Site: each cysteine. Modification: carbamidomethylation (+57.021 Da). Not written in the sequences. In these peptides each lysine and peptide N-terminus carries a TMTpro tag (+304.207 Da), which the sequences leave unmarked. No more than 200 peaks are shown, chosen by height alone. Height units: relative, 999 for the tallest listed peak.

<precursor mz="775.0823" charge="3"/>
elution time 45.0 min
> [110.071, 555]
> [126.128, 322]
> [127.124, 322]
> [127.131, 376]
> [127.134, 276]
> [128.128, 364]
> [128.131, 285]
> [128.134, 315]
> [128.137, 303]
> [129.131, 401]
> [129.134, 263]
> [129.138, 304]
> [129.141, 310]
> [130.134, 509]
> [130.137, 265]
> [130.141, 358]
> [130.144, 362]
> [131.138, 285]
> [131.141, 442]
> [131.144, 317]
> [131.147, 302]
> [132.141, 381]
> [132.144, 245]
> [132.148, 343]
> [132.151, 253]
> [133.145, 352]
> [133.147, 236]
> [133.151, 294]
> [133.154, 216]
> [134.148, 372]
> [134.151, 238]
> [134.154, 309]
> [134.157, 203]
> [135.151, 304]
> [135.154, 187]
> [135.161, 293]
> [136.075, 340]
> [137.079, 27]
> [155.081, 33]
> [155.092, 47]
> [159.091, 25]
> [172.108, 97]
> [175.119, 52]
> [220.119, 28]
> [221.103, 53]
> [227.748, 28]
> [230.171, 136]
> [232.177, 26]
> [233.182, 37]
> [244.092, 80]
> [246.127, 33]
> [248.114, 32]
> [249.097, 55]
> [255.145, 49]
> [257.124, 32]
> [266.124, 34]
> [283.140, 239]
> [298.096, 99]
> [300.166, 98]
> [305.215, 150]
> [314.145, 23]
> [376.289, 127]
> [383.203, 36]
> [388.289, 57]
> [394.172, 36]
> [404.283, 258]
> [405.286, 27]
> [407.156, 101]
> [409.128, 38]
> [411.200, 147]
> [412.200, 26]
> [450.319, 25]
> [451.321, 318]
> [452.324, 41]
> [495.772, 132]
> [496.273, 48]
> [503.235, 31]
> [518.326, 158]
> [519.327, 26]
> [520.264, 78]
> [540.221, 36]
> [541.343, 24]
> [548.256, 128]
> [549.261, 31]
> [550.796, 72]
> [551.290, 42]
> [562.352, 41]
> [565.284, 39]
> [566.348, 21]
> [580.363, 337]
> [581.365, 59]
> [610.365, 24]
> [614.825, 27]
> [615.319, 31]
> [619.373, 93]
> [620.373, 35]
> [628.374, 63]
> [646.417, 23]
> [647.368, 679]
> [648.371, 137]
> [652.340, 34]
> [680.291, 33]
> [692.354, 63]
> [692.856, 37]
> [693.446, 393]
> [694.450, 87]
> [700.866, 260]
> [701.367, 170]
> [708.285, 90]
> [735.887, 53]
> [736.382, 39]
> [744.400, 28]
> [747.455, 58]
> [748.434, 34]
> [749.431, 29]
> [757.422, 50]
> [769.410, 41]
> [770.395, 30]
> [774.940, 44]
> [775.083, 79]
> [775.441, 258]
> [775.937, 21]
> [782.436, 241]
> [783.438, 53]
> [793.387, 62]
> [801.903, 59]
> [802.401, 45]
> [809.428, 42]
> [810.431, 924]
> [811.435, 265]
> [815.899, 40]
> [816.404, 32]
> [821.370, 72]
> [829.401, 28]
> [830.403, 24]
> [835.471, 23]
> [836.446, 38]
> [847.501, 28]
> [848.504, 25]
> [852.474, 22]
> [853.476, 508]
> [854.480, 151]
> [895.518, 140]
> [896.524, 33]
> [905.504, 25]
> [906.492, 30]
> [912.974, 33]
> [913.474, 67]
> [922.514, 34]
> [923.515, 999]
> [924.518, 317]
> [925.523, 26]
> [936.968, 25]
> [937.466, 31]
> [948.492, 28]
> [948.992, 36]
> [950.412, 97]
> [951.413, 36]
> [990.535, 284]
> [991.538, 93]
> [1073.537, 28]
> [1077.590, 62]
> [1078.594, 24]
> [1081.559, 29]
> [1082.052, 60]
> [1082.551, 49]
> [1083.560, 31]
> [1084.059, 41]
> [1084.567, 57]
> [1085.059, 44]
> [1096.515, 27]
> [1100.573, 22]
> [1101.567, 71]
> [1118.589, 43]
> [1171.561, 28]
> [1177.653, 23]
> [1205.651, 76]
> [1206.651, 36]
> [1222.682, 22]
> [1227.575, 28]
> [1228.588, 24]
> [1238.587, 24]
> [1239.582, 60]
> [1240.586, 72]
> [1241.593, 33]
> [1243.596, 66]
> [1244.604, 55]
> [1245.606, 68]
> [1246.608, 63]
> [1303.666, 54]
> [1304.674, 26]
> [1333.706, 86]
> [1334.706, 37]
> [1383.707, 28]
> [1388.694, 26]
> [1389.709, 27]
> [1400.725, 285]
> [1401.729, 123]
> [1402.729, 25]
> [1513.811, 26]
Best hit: VNEYLPGQQHCLEK
Reliability: 0.99
Formula: C90[13C]14H165N23[15N]4O30S | Error: -1.6 ppm | Share of listed intensity explained: 86% | Cleavages seen: 13 of 13 | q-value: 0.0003 | Source protein: FERM, ARHGEF and pleckstrin domain-containing protein 2 (FARP2, O94887) | Stretches of unproven order: none
Peak annotations:
ion	m/z
b5	923.52
b4	810.43
b3	647.37
imm(H)	110.07
reporter ion	130.13
y4	853.48
reporter ion	131.14
reporter ion	129.13
y3	693.45
reporter ion	132.14
reporter ion	127.13
reporter ion	134.15
reporter ion	128.13
reporter ion	130.14
reporter ion	130.14
reporter ion	133.15
reporter ion	132.15
imm(Y)	136.08
y2	580.36
reporter ion	126.13
reporter ion	127.12
y1	451.32
reporter ion	131.14
b5 isotope	924.52
reporter ion	128.13
reporter ion	129.14
reporter ion	134.15
reporter ion	135.15
reporter ion	129.14
reporter ion	128.14
reporter ion	131.15
reporter ion	133.15
reporter ion	135.16
reporter ion	131.14
reporter ion	128.13
y9	1400.73
y5	990.54
reporter ion	127.13
reporter ion	130.14
b4 isotope	811.44
reporter ion	129.13
y9++	700.87
b1	404.28
reporter ion	132.15
reporter ion	132.14
a4	782.44
internal PGQ	283.14
reporter ion	134.15
reporter ion	133.15
reporter ion	133.15
reporter ion	134.16
reporter ion	135.15
y9++ isotope	701.37
b2	518.33
y4 isotope	854.48
tag ion	305.22
internal PGQQ	411.20
a5	895.52
b3 isotope	648.37
y5++	495.77
internal PGQQH	548.26
a1	376.29
y9 isotope	1401.73
internal NEY	407.16
internal HC	298.10
y5 isotope	991.54
a3	619.37
internal PGQQHC	708.29
y3 isotope	694.45
b9	1333.71
internal NE	244.09
parent+++	775.08
b8	1205.65
y6-H2O++	550.80
y6-NH3	1101.57
y9-NH3++	692.35
b7	1077.59
y2 isotope	581.37
y8	1303.67
a4 isotope	783.44
b10++	735.89
y5++ isotope	496.27
y6	1118.59
y6-NH3++	551.29
y1 isotope	452.32
y2-H2O	562.35
parent-NH3+++	769.41
b11++	815.90
b10++ isotope	736.38
y4-NH3	836.45
y9-NH3++ isotope	692.86
b9 isotope	1334.71
b8 isotope	1206.65
internal HCLE	540.22
a3 isotope	620.37
internal QH	266.12
y8++	652.34
a5 isotope	896.52
internal PG	155.08
internal QQ	257.12
b11++ isotope	816.40
b13++ isotope	937.47
y7-NH3++	615.32
internal PGQQH isotope	549.26
b5-NH3	906.49
y9-NH3	1383.71
b1 isotope	405.29
y7-H2O++	614.83
imm(Y) isotope	137.08
y10	1513.81
b5 2nd isotope	925.52
y8 isotope	1304.67
internal PGQQ isotope	412.20
b2 isotope	519.33
y9 2nd isotope	1402.73
b5-H2O	905.50
b13++	936.97
b7 isotope	1078.59
y4-H2O	835.47
internal GQQ	314.15
a8	1177.65
y6-H2O	1100.57

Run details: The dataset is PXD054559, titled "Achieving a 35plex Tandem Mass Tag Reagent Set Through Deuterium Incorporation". Sample source (organism): Homo sapiens. For digestion, trypsin was used. Fragmentation by HCD.